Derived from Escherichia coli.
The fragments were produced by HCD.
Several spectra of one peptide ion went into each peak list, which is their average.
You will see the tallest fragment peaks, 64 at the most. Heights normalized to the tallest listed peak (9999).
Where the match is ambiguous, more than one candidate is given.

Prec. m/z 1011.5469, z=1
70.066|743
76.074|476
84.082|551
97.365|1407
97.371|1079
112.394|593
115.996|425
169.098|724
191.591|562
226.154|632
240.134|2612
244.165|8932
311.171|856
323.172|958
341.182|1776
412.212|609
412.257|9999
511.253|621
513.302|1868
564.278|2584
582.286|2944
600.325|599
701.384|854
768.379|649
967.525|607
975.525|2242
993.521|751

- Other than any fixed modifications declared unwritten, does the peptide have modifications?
  No reportable modification.

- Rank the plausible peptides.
  * APAATSTPAPK, 0.99

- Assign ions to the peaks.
  70.066 (immonium P); 84.082 (immonium K-NH3); 169.098 (b2); 226.154 (y2-H2O); 240.134 (b3); 244.165 (y2); 311.171 (b4); 341.182 (internal-PAAT); 412.212 (b5); 412.257 (y4); 513.302 (y5); 582.286 (b7-H2O); 600.325 (y6); 701.384 (y7); 768.379 (b9); 993.521 (parent-H2O)

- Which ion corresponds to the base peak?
  You are looking at y4 at m/z 412.257, which corresponds to the last 4 residues (PAPK), charge 1+.